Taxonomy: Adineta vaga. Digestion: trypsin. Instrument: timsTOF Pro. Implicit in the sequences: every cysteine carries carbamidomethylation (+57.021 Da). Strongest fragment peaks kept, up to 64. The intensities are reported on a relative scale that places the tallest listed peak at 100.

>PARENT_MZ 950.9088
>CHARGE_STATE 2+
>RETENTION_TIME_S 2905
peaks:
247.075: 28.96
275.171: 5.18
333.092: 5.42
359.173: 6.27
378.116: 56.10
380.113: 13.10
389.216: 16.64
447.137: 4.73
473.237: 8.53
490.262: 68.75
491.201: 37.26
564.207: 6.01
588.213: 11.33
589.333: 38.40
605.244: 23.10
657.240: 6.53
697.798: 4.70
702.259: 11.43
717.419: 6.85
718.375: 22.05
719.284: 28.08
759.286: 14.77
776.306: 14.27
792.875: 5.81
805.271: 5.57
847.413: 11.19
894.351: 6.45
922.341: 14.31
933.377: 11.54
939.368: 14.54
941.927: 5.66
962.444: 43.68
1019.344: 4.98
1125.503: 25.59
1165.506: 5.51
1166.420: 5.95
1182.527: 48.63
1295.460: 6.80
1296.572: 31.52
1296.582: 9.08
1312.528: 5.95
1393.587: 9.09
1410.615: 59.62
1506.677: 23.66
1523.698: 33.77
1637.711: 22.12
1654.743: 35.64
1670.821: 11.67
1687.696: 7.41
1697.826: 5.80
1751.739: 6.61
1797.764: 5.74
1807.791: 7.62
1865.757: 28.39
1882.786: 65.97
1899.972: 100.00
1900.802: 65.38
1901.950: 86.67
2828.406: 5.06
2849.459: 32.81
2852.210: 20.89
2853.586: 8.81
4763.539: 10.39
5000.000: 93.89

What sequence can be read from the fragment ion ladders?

Precursor neutral mass is 1899.803 Da (m/z 950.9088, charge state 2+).

y series, reading in from the C-terminus, initial value water plus a proton (19.018):
y2 275.171: +256.153 = a gap (could be K + Q, in either order)
y3 389.216: +114.045 = N
y4 490.262: +101.046 = T
y5 589.333: +99.071 = V
y6 718.375: +129.042 = E
y7 847.413: +129.038 = E
y8 962.444: +115.031 = D
y9 1125.503: +163.059 = Y
y10 1182.527: +57.024 = G
y11 1296.572: +114.045 = N
y12 1410.615: +114.043 = N
y13 1523.698: +113.083 = L/I
y14 1654.743: +131.045 = M
Step from the final y ion to the whole peptide (MH+): 246.07 = a gap (could be D + M, in either order)

b ions: N-terminus first, starting mass one proton (1.007):
b2 247.075: +246.068 = a gap (could be D + M, in either order)
b3 378.116: +131.041 = M
b4 491.201: +113.085 = L/I
b5 605.244: +114.043 = N
b6 719.284: +114.040 = N
b7 776.306: +57.022 = G
b8 939.368: +163.062 = Y

The steps fix [246.068]MLNNGYDEEVTN[256.153], where a mass stands for residues that they leave open. Any L could be I.

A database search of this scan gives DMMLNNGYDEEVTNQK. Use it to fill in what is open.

DM accounts for the 246.068 gap (calc. 246.067).
QK accounts for the 256.153 gap (calc. 256.154).
The whole peptide comes to 1899.798 Da, against 1899.803 measured.

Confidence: very high
Peak identities:
247.075 → b2
275.171 → y2
359.173 → internal-MLN
378.116 → b3
389.216 → y3
473.237 → y4-NH3
490.262 → y4
491.201 → b4
588.213 → b5-NH3
589.333 → y5
605.244 → b5
702.259 → b6-NH3
718.375 → y6
719.284 → b6
759.286 → b7-NH3
776.306 → b7
847.413 → y7
922.341 → b8-NH3
939.368 → b8
962.444 → y8
1125.503 → y9
1165.506 → y10-NH3
1166.420 → b10-NH3
1182.527 → y10
1295.460 → b11-NH3
1296.572 → y11
1393.587 → y12-NH3
1410.615 → y12
1506.677 → y13-NH3
1523.698 → y13
1637.711 → y14-NH3
1654.743 → y14
1900.802 → precursor